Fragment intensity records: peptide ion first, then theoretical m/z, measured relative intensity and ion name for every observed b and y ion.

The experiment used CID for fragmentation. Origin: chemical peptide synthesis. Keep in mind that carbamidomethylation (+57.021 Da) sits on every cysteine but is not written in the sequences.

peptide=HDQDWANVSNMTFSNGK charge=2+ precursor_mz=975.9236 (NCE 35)
pico 318.177 intens. 337 y3+
pico 381.152 intens. 394 b3+
pico 405.209 intens. 1722 y4+
pico 493.224 intens. 36 y9++
pico 496.179 intens. 4980 b4+
pico 527.223 intens. 55 b9++
pico 552.278 intens. 2076 y5+
pico 584.244 intens. 30 b10++
pico 635.298 intens. 424 y12++
pico 649.765 intens. 188 b11++
pico 653.325 intens. 3127 y6+
pico 682.258 intens. 2822 b5+
pico 700.288 intens. 256 b12++
pico 728.338 intens. 53 y13++
pico 753.295 intens. 3936 b6+
pico 784.366 intens. 2036 y7+
pico 817.339 intens. 223 b14++
pico 849.881 intens. 479 y15++
pico 867.338 intens. 3047 b7+
pico 874.360 intens. 170 b15++
pico 898.409 intens. 2952 y8+
pico 902.871 intens. 607 b16++
pico 907.394 intens. 341 y16++
pico 966.406 intens. 10000 b8+
pico 985.441 intens. 7632 y9+
pico 1053.438 intens. 1499 b9+
pico 1084.509 intens. 3091 y10+
pico 1167.481 intens. 1427 b10+
pico 1198.552 intens. 5923 y11+
pico 1269.589 intens. 6362 y12+
pico 1298.522 intens. 3276 b11+
pico 1399.570 intens. 1874 b12+
pico 1455.669 intens. 7651 y13+
pico 1546.638 intens. 2517 b13+
pico 1570.695 intens. 1887 y14+
pico 1633.670 intens. 800 b14+
pico 1698.754 intens. 2412 y15+
pico 1747.713 intens. 695 b15+
pico 1804.734 intens. 362 b16+
pico 1813.781 intens. 687 y16+

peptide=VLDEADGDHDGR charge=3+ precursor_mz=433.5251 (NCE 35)
pico 175.119 intens. 31 y1+
pico 213.160 intens. 728 b2+
pico 232.140 intens. 128 y2+
pico 242.617 intens. 30 y4++
pico 300.130 intens. 3 y5++
pico 328.641 intens. 289 y6++
pico 347.167 intens. 15 y3+
pico 386.154 intens. 74 y7++
pico 421.673 intens. 330 y8++
pico 457.229 intens. 32 b4+
pico 484.226 intens. 17 y4+
pico 486.194 intens. 252 y9++
pico 528.266 intens. 19 b5+
pico 543.708 intens. 10000 y10++
pico 599.253 intens. 10 y5+
pico 600.250 intens. 1293 y11++
pico 643.293 intens. 52 b6+
pico 656.275 intens. 46 y6+
pico 700.315 intens. 1 b7+
pico 771.302 intens. 18 y7+
pico 815.342 intens. 4 b8+
pico 842.339 intens. 13 y8+

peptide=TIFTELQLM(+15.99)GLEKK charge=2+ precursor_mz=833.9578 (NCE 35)
pico 275.208 intens. 1027 y2+
pico 362.207 intens. 394 b3+
pico 404.250 intens. 868 y3+
pico 463.255 intens. 438 b4+
pico 517.334 intens. 307 y4+
pico 538.313 intens. 499 y9++
pico 574.356 intens. 4556 y5+
pico 592.298 intens. 679 b5+
pico 602.834 intens. 481 y10++
pico 653.358 intens. 1635 y11++
pico 705.382 intens. 735 b6+
pico 721.391 intens. 2900 y6+
pico 726.892 intens. 10000 y12++
pico 760.905 intens. 285 b13++
pico 783.434 intens. 641 y13++
pico 946.524 intens. 1604 b8+
pico 962.534 intens. 2468 y8+
pico 1075.618 intens. 4253 y9+
pico 1093.560 intens. 543 b9+
pico 1150.581 intens. 685 b10+
pico 1204.661 intens. 1620 y10+
pico 1263.665 intens. 775 b11+
pico 1305.708 intens. 1788 y11+
pico 1392.708 intens. 1013 b12+
pico 1452.777 intens. 1193 y12+
pico 1520.803 intens. 386 b13+